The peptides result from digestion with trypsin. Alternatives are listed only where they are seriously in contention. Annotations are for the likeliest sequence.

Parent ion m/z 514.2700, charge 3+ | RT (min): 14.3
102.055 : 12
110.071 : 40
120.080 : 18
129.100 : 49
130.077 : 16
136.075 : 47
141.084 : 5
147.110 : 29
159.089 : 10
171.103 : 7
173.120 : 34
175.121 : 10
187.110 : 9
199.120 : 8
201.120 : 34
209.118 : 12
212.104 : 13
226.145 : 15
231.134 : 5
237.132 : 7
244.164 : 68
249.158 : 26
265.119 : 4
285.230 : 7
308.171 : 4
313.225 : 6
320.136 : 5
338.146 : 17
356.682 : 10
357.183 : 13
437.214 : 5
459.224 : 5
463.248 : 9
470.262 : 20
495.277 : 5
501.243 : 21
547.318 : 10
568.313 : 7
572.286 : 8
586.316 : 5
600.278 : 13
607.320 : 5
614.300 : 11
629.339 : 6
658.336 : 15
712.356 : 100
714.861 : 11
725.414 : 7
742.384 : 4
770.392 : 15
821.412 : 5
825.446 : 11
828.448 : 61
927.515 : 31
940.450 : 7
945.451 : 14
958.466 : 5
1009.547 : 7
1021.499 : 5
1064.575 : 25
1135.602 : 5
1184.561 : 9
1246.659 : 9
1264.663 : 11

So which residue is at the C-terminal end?
Residue: lysine (K).

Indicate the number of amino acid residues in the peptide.
Length: 14 residues.

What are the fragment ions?
102.055 imm. E, 110.071 imm. H, 136.075 imm. Y, 147.110 y1, 187.110 y3 2+, 244.164 y2, 249.158 a2, 308.171 int(AHV), 320.136 int(EAH-H2O), 338.146 int(EAH), 357.183 b6 2+, 437.214 int(EAHV), 459.224 b4-H2O, 470.262 y4, 568.313 y11 2+, 614.300 b5, 658.336 y6, 770.392 b7, 828.448 y8, 927.515 y9, 1064.575 y10, 1135.602 y11, 1246.659 y12-H2O, 1264.663 y12

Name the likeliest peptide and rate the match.
IYEAHVGISTPEPK
Certainty: high

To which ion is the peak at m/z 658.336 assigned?
m/z 658.336 is assigned as y6, that is, the last 6 residues (STPEPK), charge 1+.

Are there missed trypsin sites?
It has none.

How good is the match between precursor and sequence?
The calculated m/z is 514.2717, so the error is -3.3 ppm.

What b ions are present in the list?
b5, b6 and b7.